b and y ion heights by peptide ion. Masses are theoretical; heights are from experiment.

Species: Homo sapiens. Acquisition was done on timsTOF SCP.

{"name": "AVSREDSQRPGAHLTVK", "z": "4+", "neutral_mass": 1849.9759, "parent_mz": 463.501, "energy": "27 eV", "masses": [246.181,299.190,347.229,373.177,411.745,460.313,515.257,543.289,553.825,592.294,597.341,597.372,627.813,654.855,658.315,668.409,696.342,752.884,803.408,822.483,873.406], "heights": [27,42,43,45,50,100,41,16,84,57,51,65,89,47,36,35,54,64,5,22,25], "ann": ["y2","y5 2+","y3","b7 2+","y8 2+","y4","b9 2+","b5","y10 2+","b11 2+","y11 2+","y5","b12 2+","y12 2+","b6","y6","b13 2+","b14 2+","b15 2+","y8","b8"]}

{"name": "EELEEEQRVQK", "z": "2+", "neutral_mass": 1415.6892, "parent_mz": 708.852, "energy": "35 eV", "masses": [259.092,275.171,372.177,374.240,501.219,530.341,630.262,658.399,759.304,787.442,916.485,1043.464,1045.527], "heights": [47,37,75,58,25,35,30,50,49,100,36,56,55], "ann": ["b2","y2","b3","y3","b4","y4","b5","y5","b6","y6","y7","b8","y8"]}

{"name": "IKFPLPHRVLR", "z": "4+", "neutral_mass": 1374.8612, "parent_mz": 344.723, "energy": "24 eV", "masses": [242.186,340.719,387.271,389.246,389.255,417.255,445.788,486.307,494.314,543.373,567.848,680.431,777.484,890.568], "heights": [19,31,12,100,32,12,22,20,20,12,33,16,18,8], "ann": ["b2","y5 2+","y3","y6 2+","b3","b7 2+","y7 2+","b4","y8 2+","y4","y9 2+","y5","y6","y7"]}

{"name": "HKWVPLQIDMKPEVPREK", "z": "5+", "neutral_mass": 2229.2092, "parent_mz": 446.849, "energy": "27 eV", "masses": [266.161,276.155,427.740,452.240,529.309,551.309,557.308,614.821,628.378,757.420,791.935,854.473], "heights": [44,55,55,34,100,28,50,45,30,20,33,24], "ann": ["b2","y2","y7 2+","b3","y4","b4","y9 2+","y10 2+","y5","y6","y13 2+","y7"]}

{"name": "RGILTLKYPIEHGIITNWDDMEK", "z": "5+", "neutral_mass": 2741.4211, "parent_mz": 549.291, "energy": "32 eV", "masses": [276.155,327.214,407.196,412.168,440.298,473.298,522.223,541.346,637.250,654.430,782.525,796.470,823.329,899.427,903.535,937.372], "heights": [47,95,50,81,99,100,79,50,82,86,31,42,56,97,7,42], "ann": ["y2","b3","y3","y6 2+","b4","b8 2+","y4","b5","y5","b6","b7","b14 2+","y6","y15 2+","b16 2+","y7"]}

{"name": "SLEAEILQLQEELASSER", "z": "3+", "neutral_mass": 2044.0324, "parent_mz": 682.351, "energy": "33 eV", "masses": [275.135,330.166,391.194,401.203,478.226,524.749,530.246,549.263,581.291,643.330,645.320,662.347,701.862,756.414,758.404,791.389,884.472,920.432,997.556,1048.491,1125.615,1161.575,1383.700], "heights": [23,24,26,20,43,31,42,100,39,38,16,22,32,21,24,35,21,28,30,19,16,35,17], "ann": ["y5 2+","b3","y3","b4","y4","y9 2+","b5","y5","y10 2+","b6","y11 2+","y6","y12 2+","b7","y13 2+","y7","b8","y8","b9","y9","b10","y10","b12"]}

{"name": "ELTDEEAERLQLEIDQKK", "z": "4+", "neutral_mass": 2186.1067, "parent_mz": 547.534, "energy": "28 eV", "masses": [243.134,275.208,316.192,380.714,403.266,518.293,557.827,588.251,593.783,631.377,635.878,657.812,700.399,717.294,735.917,760.420,800.439,864.960,873.504,917.373,922.473,1001.563], "heights": [48,4,54,64,100,93,49,33,22,85,53,50,50,30,58,28,25,39,28,20,42,27], "ann": ["b2","y2","y5 2+","y6 2+","y3","y4","y9 2+","b5","b10 2+","y5","y10 2+","b11 2+","y11 2+","b6","y12 2+","y6","y13 2+","y14 2+","y7","b8","y15 2+","y8"]}

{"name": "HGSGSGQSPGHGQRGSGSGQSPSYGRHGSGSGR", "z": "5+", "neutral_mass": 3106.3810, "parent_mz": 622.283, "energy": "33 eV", "masses": [349.646,426.173,483.195,560.766,609.292,611.253,652.808,657.306,852.359,860.891,902.397,1031.482], "heights": [100,59,32,8,77,69,92,51,95,88,40,50], "ann": ["b8 2+","b5","b6","y11 2+","y12 2+","b7","y13 2+","y7","b10","y18 2+","b20 2+","y21 2+"]}